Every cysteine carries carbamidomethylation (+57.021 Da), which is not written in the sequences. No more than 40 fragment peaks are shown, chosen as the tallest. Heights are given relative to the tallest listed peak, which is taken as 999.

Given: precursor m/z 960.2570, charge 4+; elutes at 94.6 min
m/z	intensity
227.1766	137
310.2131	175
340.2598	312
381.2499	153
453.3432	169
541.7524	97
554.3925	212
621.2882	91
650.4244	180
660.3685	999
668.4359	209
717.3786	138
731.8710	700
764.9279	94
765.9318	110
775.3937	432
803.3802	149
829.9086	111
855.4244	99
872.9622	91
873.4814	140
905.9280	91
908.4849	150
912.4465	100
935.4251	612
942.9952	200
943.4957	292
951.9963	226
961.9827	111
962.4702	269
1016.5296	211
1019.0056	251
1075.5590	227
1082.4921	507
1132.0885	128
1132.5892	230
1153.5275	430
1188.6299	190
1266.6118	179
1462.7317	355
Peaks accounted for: 660.37: y6, 775.39: y7, 935.43: y8, 1082.49: y9, 541.75: y9 2+, 1153.53: y10, 1266.61: y11, 1462.73: y13, 731.87: y13 2+, 872.96: b16 2+, 952.00: b18 2+, 1132.09: b21 2+, 1188.63: b22 2+, 943.00: b18-H2O 2+, 1016.53: b19-H2O 2+, 227.18: int II, 310.21: int IPV, 381.25: int PVIA, 943.50: b18-H2O 2+ isotope, 1132.59: b21 2+ isotope
Proposed peptide: VIIVTNPNVDHQAITESAFVNIPVIAFCDPSTSLR
Chance of being right: 0.90
Close rivals: -
PTMs: only the fixed ones
Chemical formula: C171H273N45O53S
Precursor error: +5.7 ppm
Order not fixed by the main ion series: V1-E16, S17-A18, F19-N21, P23-V24, P30-R35

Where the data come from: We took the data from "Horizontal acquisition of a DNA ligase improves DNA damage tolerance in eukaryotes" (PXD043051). The material is from Adineta vaga. Experimental condition: material: whole animal soluble protein extract. The proteins underwent trypsin digestion. The mass spectrometer used for acquisition was timsTOF Pro.